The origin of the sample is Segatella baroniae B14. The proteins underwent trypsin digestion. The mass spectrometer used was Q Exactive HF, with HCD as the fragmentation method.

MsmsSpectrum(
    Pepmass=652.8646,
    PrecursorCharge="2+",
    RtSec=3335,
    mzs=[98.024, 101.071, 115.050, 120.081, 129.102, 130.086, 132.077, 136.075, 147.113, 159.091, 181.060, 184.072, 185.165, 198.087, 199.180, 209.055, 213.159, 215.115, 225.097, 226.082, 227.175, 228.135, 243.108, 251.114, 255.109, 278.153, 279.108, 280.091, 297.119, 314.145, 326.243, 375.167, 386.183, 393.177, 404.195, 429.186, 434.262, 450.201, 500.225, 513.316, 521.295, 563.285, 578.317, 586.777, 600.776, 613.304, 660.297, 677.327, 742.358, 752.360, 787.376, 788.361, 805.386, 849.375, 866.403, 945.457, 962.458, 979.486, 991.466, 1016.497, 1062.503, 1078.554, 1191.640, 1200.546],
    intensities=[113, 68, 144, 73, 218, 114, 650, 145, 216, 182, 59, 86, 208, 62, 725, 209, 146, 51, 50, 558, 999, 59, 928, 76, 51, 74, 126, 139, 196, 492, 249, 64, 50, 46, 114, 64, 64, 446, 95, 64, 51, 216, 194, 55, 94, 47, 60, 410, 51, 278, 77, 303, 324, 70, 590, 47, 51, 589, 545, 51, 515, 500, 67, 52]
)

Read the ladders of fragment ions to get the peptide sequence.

Precursor record: m/z 652.8646 | charge 2+ | neutral mass 1303.715 Da.

y ions in order from the C-terminus, measured from water plus a proton (19.018):
y1 147.113: +128.095 = K
y? 434.262: +287.149 = a gap, perhaps M + R
y? 521.295: +87.033 = S
y? 578.317: +57.022 = G
y? 752.360: +174.043 = an unread stretch
y? 866.403: +114.043 = N
y? 979.486: +113.083 = L/I
y? 1078.554: +99.068 = V
y? 1191.640: +113.086 = L/I
MH+ - last y ion: 113.08 = L/I

Stepping through the b ions from the N-terminus, beginning from a proton (1.007):
b2 227.175: +226.168 = perhaps L/I + L/I
b3 326.243: +99.068 = V

The steps fix LLVLN(174.043 Da)GS(287.149 Da)K, where a mass stands for residues that they leave open. I and L are not distinguished.

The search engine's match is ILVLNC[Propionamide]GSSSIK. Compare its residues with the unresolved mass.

- C[Propionamide]: calculated 174.046, observed 174.043
- SSI: calculated 287.148, observed 287.149
Whole peptide: calculated 1303.717 Da, measured 1303.715.

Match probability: 0.90
Peak assignments: y_1-H2O = 129.102, y_1-NH3 = 130.086, y_1 = 147.113, a_2 = 199.180, b_2 = 227.175, b_3 = 326.243, y_4 = 434.262, y_5 = 521.295, y_6 = 578.317, y_7 = 752.360, y_8-NH3 = 849.375, y_8 = 866.403, y_9-NH3 = 962.458, y_9 = 979.486, y_10 = 1078.554, y_11 = 1191.640